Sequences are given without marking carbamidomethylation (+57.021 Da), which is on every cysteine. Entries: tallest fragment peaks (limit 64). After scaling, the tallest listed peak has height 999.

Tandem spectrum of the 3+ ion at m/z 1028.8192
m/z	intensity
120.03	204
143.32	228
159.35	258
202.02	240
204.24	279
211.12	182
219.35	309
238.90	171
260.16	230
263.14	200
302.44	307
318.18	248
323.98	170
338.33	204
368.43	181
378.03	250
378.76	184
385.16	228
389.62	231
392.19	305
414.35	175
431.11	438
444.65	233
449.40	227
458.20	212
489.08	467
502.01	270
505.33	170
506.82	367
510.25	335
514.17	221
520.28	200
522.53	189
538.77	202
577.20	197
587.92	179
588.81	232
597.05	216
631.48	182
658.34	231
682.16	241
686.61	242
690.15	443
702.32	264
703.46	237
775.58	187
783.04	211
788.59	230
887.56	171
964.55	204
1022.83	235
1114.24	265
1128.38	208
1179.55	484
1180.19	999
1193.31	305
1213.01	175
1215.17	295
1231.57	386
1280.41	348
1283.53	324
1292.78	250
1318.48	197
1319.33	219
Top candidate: no confident match
Precursor neutral mass: 3083.436 Da

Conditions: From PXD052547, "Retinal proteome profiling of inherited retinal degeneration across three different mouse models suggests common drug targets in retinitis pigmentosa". The sample was prepared from Mus musculus. The peptides result from digestion with trypsin. MS instrument: Orbitrap Fusion Lumos | fragmentation: HCD. Fragment masses are of low resolution, good to about 0.5 m/z.